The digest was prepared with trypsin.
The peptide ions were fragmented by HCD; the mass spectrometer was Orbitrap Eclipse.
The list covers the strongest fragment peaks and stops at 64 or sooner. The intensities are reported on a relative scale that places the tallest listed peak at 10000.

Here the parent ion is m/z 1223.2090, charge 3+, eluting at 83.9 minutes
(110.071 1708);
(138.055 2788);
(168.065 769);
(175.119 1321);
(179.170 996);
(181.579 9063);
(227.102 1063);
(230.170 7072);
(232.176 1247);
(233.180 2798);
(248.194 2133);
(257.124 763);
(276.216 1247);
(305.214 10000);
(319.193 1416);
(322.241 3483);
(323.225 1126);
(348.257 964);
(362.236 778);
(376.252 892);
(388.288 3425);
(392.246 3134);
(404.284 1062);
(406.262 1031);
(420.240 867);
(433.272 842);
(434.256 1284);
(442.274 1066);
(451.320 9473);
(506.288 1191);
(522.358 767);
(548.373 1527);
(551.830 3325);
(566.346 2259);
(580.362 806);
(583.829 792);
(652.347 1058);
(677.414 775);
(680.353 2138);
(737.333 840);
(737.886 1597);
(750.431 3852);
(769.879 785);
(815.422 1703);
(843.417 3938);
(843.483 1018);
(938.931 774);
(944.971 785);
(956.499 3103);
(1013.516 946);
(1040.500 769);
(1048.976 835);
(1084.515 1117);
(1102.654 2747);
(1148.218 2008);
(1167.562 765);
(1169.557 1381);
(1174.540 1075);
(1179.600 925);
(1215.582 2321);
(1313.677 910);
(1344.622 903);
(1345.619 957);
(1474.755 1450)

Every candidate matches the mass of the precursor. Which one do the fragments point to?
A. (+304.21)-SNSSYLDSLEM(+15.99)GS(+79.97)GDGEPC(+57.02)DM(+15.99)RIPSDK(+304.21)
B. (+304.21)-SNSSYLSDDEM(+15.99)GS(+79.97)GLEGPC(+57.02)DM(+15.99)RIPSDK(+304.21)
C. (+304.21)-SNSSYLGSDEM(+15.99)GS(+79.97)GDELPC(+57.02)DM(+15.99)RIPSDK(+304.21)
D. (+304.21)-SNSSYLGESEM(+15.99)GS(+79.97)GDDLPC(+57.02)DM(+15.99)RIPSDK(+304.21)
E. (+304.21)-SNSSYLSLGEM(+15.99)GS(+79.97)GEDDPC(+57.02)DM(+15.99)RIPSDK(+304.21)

The answer is C. Matched b and y ions per candidate: 10 for A, 10 for B, 13 for C, 11 for D and 10 for E.

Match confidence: almost certain, 98%
Interpreted peaks: y1 (451.320), y2 (566.346), y4 (750.431), y7 2+ (583.829), y10 2+ (769.879), b1 (392.246), b2 (506.288), b4 (680.353), b5 (843.417), b6 (956.499), b7 (1013.516), b9 (1215.582), b10 (1344.622), y7-CH4SO (1102.654), y7-CH4SO 2+ (551.830), y10-CH4SO (1474.755), y10-CH4SO 2+ (737.886), a5 (815.422), whole tag (305.214), b10 isotope (1345.619)